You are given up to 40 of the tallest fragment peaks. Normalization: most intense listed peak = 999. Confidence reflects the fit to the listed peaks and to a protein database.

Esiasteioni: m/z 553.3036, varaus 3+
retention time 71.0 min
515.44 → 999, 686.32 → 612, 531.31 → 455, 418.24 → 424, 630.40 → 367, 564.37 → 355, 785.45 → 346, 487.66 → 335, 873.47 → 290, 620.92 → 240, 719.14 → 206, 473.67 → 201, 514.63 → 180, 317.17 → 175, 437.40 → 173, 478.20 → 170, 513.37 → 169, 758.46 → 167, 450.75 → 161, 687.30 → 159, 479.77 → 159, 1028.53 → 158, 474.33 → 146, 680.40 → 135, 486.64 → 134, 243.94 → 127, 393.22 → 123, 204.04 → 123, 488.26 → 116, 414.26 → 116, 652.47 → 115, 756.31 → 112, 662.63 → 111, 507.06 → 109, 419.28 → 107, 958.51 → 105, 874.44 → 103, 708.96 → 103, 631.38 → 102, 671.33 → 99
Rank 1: DKVN(deam)DIVDQVITIGK (very likely, 90%)
Matched intensity: 62%; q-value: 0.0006
Peak annotations: 686.32 b6; 531.31 y5; 418.24 y4; 630.40 y6; 564.37 b10 2+; 785.45 b7; 873.47 y8; 620.92 b11 2+; 514.63 b9 2+; 317.17 y3; 437.40 y8 2+; 513.37 y5-H2O; 758.46 y7; 450.75 b8 2+; 687.30 b6 isotope; 1028.53 b9; 486.64 y9 2+; 393.22 b7 2+; 204.04 y2; 756.31 b14 2+; 419.28 y4 isotope; 874.44 y8 isotope; 631.38 y6 isotope; 671.33 b12 2+

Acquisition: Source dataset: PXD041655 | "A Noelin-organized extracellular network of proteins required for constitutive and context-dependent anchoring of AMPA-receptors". The study covers Mus musculus and Rattus norvegicus. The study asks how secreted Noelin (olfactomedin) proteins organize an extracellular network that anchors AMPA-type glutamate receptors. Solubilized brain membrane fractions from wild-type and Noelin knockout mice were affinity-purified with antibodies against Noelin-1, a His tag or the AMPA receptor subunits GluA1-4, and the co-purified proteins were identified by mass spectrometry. Recorded for this sample: method: Orbitrap Elite, nanoLC-MS/MS, CID top-10, positive; genotype: Noelin-1/2/3 triple knockout; treatment: affinity purification with anti-GluA1-4 antibody mix. Proteolysis was carried out with trypsin. Ion dissociation was performed by CID. Expect fragment mass errors of up to 0.5 m/z.